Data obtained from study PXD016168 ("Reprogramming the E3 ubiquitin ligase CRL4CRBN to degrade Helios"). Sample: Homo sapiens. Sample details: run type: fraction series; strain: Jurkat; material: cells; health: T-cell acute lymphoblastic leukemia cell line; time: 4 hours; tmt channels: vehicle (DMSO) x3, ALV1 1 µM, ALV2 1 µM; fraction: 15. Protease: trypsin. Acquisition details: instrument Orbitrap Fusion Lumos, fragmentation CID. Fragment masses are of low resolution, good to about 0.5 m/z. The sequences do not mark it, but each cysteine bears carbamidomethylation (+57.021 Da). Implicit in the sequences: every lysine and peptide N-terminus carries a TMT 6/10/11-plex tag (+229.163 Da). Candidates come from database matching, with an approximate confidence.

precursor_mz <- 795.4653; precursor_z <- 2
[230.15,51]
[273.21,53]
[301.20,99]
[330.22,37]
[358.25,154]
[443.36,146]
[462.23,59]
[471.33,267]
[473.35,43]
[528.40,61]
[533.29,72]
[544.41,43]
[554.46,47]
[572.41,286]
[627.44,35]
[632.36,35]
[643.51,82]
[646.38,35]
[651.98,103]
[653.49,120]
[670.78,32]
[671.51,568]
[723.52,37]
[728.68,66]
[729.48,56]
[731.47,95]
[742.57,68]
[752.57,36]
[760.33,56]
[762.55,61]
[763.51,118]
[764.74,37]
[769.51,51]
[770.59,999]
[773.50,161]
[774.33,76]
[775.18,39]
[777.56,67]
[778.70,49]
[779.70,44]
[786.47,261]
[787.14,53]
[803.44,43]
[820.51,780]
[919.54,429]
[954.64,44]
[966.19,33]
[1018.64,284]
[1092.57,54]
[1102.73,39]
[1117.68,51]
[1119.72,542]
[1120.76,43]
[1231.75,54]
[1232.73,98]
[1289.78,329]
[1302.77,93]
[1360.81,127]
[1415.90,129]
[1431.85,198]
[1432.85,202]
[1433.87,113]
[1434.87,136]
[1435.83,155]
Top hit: AGLTVVPSYNALR
Reliability: 0.99
Theoretical neutral mass: 1588.9140 Da | Precursor error: +1.3 ppm | Bonds covered: 12 of 12 | Taxon: Homo sapiens | Precursor neutral mass: 1588.916 Da | Order not shown by the fragments: none
Identified fragments: b6 (770.59), y7 (820.51), b5 (671.51), y10 (1119.72), y8 (919.54), y12 (1289.78), b4 (572.41), y9 (1018.64), b3 (471.33), prec-H2O²⁺ (786.47), b2 (358.25), a3 (443.36), b12 (1415.90), b5-H2O (653.49), b1 (301.20), y11 (1232.73), b11 (1302.77), a5 (643.51), a6 (742.57), b10 (1231.75), a1 (273.21), b9 (1117.68), b4-H2O (554.46), b8 (954.64), a4 (544.41), y4 (473.35), y7-NH3 (803.44), y10 13C (1120.76), y10-NH3 (1102.73), y6 (723.52), a2 (330.22), b6-H2O (752.57)